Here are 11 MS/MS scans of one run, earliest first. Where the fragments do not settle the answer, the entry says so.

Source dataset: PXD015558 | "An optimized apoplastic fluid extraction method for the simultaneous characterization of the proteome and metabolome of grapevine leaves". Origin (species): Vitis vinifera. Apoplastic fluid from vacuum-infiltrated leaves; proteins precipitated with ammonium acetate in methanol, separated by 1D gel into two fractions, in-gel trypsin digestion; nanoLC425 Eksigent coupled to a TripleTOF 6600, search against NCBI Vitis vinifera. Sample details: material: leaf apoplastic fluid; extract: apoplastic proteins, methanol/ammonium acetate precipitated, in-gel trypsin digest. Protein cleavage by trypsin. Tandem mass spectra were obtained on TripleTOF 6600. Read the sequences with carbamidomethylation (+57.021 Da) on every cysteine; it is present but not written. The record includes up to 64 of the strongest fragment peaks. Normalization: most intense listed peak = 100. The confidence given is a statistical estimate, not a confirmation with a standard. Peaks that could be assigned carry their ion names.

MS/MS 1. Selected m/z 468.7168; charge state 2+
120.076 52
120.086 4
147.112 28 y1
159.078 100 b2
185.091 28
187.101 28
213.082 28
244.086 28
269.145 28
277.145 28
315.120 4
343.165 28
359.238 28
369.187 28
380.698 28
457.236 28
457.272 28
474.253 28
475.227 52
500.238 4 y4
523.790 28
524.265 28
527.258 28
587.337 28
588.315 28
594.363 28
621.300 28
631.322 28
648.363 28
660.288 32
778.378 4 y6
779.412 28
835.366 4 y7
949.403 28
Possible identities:
1) TGFMEHSK (90%)

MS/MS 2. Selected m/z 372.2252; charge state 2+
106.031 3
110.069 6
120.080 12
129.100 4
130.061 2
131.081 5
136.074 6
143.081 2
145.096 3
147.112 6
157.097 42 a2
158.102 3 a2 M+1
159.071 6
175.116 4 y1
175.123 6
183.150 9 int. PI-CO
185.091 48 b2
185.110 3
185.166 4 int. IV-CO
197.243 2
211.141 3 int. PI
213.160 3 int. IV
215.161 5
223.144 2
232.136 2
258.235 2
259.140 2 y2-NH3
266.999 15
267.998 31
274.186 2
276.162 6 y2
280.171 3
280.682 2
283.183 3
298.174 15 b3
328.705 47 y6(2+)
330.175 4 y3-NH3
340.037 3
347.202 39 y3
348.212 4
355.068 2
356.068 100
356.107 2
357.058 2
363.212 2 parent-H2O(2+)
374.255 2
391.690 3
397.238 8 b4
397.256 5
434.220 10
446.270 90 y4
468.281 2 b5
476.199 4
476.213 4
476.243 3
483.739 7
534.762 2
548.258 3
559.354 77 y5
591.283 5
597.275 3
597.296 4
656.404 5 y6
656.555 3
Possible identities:
1) SPIVATR (95%)

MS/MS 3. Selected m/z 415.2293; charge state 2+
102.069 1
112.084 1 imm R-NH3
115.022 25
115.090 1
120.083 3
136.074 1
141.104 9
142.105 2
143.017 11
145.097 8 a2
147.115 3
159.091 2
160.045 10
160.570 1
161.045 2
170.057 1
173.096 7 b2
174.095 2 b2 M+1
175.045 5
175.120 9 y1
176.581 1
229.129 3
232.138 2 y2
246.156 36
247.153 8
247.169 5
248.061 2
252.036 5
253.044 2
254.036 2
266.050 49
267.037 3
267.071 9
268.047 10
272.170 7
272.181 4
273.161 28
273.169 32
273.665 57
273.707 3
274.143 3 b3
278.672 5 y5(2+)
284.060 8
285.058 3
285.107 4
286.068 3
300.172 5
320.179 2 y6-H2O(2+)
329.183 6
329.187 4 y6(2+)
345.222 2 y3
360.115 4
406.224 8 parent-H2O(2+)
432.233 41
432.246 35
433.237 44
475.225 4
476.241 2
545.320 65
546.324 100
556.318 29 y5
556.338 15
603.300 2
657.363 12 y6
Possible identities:
1) TATPNIGR (70%)

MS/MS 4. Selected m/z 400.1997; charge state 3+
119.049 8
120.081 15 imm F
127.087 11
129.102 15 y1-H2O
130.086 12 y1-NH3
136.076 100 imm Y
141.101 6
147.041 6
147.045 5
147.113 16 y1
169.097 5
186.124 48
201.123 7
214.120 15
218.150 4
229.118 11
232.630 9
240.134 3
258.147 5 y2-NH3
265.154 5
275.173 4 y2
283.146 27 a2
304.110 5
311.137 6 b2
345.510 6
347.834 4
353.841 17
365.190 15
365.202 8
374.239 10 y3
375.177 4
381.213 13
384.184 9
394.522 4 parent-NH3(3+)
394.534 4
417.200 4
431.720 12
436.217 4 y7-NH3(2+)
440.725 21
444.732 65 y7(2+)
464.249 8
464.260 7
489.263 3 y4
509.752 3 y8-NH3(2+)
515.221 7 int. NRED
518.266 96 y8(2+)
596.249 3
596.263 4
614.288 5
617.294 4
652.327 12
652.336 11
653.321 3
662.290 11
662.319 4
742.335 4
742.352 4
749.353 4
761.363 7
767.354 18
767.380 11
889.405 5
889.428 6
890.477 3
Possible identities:
1) YFNREDVQK (90%)

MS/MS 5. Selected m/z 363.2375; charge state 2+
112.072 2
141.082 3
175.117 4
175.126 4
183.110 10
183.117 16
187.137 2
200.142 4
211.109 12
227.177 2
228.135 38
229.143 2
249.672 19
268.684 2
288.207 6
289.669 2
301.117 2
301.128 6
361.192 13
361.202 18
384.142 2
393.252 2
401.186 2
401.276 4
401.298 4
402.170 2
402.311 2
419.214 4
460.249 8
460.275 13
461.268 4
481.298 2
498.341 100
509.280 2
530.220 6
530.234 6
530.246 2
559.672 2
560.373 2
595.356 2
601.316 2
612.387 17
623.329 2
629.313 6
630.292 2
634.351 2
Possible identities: unidentified

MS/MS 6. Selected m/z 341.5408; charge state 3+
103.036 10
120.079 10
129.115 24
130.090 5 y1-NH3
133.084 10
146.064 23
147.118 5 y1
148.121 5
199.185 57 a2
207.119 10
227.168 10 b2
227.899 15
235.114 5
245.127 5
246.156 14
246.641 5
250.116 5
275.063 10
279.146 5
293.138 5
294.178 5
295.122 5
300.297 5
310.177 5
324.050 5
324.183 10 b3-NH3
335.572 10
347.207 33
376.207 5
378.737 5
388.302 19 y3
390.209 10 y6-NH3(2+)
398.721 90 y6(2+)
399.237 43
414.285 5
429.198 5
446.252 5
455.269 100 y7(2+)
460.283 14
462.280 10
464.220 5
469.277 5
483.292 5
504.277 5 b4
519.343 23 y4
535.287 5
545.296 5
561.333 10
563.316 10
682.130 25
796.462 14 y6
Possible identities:
1) LINYMLKK (60%)

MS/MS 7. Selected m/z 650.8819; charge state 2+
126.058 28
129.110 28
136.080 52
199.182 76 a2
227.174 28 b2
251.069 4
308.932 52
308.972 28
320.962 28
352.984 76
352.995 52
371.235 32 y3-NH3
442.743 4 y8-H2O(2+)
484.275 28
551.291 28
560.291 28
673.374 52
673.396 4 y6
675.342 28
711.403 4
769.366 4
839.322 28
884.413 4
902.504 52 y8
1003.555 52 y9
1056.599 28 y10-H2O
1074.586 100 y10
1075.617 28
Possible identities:
1) LLATTQIGDQIK (90%)

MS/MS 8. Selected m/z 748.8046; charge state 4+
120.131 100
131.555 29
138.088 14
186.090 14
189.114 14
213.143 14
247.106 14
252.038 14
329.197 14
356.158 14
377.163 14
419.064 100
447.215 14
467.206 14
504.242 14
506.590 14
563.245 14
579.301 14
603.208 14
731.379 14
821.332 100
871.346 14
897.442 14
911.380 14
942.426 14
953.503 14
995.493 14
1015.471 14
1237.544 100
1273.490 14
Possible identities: no peptide assigned

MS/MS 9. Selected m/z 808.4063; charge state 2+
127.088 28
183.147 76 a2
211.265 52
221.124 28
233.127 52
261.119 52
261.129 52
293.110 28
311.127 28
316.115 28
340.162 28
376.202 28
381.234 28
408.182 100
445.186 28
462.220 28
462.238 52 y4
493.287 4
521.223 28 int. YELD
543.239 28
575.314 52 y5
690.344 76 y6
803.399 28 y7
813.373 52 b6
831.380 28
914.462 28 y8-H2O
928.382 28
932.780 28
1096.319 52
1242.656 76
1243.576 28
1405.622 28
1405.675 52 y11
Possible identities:
1) LPYFYELDLSNNK (90%)

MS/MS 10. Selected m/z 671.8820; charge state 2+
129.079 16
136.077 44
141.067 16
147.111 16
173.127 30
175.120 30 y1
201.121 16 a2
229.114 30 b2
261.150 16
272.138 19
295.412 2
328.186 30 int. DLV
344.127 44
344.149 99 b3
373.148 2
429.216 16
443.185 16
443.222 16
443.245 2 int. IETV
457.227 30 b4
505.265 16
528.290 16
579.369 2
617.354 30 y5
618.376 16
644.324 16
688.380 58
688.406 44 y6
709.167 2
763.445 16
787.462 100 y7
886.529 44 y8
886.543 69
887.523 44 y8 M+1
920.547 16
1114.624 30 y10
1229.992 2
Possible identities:
1) LDDLVVAIETVR (95%)

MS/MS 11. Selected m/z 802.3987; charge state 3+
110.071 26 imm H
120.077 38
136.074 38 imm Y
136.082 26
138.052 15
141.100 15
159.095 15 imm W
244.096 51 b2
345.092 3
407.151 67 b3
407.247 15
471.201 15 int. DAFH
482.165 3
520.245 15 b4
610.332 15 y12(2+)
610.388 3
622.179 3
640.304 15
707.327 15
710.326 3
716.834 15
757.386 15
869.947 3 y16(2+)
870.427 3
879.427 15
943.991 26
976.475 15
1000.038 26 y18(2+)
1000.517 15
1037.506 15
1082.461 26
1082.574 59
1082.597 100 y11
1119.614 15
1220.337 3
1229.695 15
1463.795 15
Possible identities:
1) NEYLFWDAFHPGEAANVVIGR (90%)